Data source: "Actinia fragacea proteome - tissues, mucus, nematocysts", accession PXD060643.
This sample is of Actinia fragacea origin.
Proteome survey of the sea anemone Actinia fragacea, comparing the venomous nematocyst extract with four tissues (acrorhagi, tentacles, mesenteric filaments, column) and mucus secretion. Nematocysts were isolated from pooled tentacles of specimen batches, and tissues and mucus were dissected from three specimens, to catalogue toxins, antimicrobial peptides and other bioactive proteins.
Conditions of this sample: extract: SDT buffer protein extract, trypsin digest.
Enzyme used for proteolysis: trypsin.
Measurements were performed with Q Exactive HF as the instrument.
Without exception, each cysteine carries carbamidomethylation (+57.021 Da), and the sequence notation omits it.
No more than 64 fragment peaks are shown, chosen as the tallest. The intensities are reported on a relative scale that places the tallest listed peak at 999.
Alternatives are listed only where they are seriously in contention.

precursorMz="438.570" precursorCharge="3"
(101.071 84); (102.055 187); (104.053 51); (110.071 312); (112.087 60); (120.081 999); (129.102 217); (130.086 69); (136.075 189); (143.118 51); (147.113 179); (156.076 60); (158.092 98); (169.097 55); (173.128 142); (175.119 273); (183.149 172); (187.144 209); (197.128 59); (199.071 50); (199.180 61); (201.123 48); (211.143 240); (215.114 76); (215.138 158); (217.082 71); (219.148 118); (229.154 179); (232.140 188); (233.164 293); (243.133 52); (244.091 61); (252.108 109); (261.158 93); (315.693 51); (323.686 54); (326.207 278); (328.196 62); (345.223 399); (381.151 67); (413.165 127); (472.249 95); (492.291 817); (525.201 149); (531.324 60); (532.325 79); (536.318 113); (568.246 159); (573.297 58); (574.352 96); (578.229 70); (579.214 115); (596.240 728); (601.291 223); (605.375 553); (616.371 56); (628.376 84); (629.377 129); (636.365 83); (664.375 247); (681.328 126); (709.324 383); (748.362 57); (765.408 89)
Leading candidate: HNESGAILFIGR (confidence 99%)
Modifications: none | Measured neutral mass: 1312.688 Da | Order not fixed by the main ion series: H1-N2, S4-G5
Annotated peaks:
175.12,y1
232.14,y2
345.22,y3
492.29,y4
605.38,y5
252.11,b2
381.15,b3
525.20,b5
596.24,b6
709.32,b7
158.09,y1-17
215.11,y2-17
328.20,y3-17
578.23,b6-18
579.21,b6-17
568.25,a6
681.33,a7
199.07,ES-18 internal
217.08,ES internal
233.16,LF-28 internal
244.09,NE internal
261.16,LF internal
102.06,imm(E)
110.07,imm(H)
112.09,imm(R-17)
120.08,imm(F)